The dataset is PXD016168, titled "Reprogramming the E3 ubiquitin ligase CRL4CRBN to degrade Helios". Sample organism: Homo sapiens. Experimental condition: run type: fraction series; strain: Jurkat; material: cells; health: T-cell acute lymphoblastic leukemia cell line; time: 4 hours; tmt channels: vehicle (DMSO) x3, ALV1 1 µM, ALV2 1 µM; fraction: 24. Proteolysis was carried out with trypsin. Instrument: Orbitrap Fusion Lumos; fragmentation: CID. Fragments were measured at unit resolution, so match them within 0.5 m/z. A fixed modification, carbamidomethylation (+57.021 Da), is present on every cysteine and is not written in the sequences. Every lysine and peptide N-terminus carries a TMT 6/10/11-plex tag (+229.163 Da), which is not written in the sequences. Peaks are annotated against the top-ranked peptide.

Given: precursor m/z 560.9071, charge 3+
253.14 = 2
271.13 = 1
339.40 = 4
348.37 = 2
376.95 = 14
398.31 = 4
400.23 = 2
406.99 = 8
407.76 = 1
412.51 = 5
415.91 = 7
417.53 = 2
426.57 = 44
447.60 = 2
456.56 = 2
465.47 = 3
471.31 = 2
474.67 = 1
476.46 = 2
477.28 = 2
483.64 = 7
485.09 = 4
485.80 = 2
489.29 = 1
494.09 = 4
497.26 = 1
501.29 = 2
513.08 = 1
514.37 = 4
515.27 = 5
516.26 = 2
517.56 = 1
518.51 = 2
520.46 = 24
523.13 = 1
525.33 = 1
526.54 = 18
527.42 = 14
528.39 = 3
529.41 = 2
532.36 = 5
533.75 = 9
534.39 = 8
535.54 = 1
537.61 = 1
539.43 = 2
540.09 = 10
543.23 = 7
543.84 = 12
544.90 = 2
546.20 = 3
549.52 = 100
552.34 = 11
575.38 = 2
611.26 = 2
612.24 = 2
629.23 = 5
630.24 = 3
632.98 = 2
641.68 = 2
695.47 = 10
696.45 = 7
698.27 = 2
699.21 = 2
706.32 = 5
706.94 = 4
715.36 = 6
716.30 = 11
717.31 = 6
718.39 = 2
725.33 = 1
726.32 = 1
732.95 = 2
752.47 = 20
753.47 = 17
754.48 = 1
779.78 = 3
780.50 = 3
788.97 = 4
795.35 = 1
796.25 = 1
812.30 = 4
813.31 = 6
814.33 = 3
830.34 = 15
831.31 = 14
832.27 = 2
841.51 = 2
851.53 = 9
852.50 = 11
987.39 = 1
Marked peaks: 253.14 [y2+ +M[Oxidation]S] | 515.27 [y4+ +DM[Oxidation]] | 629.23 [y5+ +N] | 716.30 [y6+ +S] | 830.34 [y7+ +N] | 532.36 [b3+ +NST] | 695.47 [b4+ +Y] | 752.47 [b5+ +G] | 376.95 [b5++] | 851.53 [b6+ +V] | 426.57 [b6++] | 698.27 [y6-H2O+] | 812.30 [y7-H2O+] | 813.31 [y7-NH3+] | 514.37 [b3-H2O+] | 516.26 [y4+ iso1] | 717.31 [y6+ iso1] | 814.33 [y7-NH3+ iso1]
Putative peptide: NSTYGVNSNDM[Oxidation]M[Oxidation]S
Conf.: high, 90%
Error: +1.5 ppm; Explained intensity: 29%; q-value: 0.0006; Organism: Homo sapiens; Order taken from the database: N1-T3, D10-M11, M12-S13